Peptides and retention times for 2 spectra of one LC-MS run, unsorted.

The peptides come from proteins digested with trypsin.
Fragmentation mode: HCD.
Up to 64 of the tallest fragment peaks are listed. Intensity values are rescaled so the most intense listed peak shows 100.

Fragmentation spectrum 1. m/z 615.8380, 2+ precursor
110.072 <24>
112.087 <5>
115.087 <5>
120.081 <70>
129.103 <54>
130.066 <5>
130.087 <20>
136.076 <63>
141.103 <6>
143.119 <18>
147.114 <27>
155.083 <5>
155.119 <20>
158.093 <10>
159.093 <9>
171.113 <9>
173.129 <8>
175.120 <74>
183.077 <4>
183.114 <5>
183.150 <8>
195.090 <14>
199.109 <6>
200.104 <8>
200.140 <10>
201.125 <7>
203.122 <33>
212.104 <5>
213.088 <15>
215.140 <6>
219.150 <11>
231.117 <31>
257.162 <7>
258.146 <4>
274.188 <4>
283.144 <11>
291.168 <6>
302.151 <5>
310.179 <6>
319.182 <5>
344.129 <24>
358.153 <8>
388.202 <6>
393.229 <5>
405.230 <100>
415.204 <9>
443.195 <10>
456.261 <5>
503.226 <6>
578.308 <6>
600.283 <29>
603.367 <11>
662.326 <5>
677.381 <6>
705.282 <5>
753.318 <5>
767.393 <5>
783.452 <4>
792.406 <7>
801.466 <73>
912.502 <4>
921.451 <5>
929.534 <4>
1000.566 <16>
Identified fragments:
175.120	y1
393.229	y3
603.367	y5
801.466	y7
929.534	y8
1000.566	y9
231.117	b2
302.151	b3
158.093	y1-NH3
783.452	y7-H2O
912.502	y8-NH3
456.261	y8-H2O++
203.122	a2
112.087	Imm-R-NH3
120.081	Imm-F
Proposed sequence: VMAQPTPIFAR
Estimated confidence: firm, 99%
Alternative assignments: none close
Recorded at 38.9 min

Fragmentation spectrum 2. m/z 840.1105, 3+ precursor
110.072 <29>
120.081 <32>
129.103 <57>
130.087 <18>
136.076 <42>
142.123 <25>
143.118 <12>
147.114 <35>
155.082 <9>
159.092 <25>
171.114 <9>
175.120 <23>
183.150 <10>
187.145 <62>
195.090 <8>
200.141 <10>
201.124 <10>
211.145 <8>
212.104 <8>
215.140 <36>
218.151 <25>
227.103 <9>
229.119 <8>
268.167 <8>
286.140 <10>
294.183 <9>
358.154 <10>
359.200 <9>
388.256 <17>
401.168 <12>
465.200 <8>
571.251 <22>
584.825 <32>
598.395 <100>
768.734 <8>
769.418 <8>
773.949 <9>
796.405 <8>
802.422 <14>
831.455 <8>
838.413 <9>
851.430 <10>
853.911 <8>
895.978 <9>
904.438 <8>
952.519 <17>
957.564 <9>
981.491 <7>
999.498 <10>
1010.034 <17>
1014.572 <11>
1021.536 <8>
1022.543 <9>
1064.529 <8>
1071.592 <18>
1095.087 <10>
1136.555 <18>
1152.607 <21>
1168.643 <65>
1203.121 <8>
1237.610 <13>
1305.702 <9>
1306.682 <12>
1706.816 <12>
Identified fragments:
147.114	y1
218.151	y2
388.256	y4
598.395	y6
1014.572	y10
1071.592	y11
1168.643	y12
584.825	y12++
1305.702	y13
773.949	y15++
831.455	y16++
895.978	y17++
952.519	y18++
1010.034	y19++
1095.087	y21++
1152.607	y22++
768.734	y22+++
1203.121	y23++
802.422	y23+++
215.140	b2
129.103	y1-H2O
130.087	y1-NH3
200.141	y2-H2O
201.124	y2-NH3
187.145	a2
143.118	internal GL-CO
155.082	internal PG
171.114	internal GL
183.150	internal PL-CO
211.145	internal PL
212.104	internal PGG
229.119	internal LD
268.167	internal PLG
286.140	internal N(deam)GL
401.168	internal N(deam)GLD
571.251	internal PGGPFD
110.072	Imm-H
120.081	Imm-F
Proposed sequence: ITN(deam)GLDLEDKLHPGGPFDPLGLAK
Estimated confidence: firm, 99%
Alternative assignments: none close
Recorded at 65.4 min